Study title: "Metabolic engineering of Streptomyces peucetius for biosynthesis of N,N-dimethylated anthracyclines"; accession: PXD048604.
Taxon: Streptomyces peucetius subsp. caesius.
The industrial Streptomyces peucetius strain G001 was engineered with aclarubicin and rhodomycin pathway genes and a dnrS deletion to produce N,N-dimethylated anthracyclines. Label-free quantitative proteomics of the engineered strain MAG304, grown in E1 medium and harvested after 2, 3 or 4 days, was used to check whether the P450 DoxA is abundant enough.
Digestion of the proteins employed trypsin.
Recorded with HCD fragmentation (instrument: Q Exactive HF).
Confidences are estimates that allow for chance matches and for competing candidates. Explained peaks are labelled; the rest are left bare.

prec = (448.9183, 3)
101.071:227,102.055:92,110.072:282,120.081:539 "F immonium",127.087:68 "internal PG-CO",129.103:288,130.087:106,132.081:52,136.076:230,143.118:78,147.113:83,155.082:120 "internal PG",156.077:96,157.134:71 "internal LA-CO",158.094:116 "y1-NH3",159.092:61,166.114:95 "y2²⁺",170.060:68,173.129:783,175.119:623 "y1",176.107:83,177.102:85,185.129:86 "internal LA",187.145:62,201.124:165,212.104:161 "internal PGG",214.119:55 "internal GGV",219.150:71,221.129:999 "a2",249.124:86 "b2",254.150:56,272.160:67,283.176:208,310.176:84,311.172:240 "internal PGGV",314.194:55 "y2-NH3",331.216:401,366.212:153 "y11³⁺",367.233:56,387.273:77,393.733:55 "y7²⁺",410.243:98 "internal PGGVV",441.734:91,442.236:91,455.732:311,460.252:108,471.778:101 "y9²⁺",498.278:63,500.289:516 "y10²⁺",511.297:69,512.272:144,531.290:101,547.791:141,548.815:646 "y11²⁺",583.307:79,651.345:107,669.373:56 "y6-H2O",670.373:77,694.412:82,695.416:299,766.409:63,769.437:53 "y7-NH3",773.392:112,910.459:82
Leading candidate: TFPGGVVLAGDRR
Certainty: confident, 99%
Other candidates: n/a
Theoretical neutral mass: 1343.7310 Da
Matched intensity: 46%
Cleavages seen: 6 of 12
From protein: Proteasome subunit beta (prcB, A0ABY6I5F2)
Residues: 60-72